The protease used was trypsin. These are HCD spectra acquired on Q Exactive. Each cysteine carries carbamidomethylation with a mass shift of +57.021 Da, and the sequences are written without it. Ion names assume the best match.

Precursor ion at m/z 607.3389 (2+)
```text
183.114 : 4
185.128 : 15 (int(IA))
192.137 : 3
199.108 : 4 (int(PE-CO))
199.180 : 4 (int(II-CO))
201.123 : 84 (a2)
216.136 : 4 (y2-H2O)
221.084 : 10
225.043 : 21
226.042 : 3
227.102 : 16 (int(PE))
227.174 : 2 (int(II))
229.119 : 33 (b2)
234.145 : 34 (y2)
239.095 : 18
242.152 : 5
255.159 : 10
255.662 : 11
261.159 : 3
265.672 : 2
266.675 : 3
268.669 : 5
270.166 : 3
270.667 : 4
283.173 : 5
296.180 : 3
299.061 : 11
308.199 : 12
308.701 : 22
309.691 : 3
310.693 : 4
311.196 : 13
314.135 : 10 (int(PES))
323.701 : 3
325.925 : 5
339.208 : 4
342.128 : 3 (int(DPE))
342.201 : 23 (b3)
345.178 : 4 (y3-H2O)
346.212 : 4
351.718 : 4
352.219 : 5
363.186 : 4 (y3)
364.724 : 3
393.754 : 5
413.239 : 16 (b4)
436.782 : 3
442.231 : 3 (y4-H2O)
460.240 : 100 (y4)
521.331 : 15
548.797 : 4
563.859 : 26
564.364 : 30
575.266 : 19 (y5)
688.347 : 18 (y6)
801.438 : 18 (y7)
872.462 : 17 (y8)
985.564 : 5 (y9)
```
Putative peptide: DIIALLDPESK
Confidence: 0.99
Other possibilities: -
Chemical formula: C54H92N12O19
Theoretical neutral mass: 1212.6602 Da
Precursor error: +2.5 ppm
Backbone bonds with an ion: 8 of 10
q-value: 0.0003
Neutral mass: 1212.663 Da
Residues whose order the peaks leave open: D1-I2, S10-K11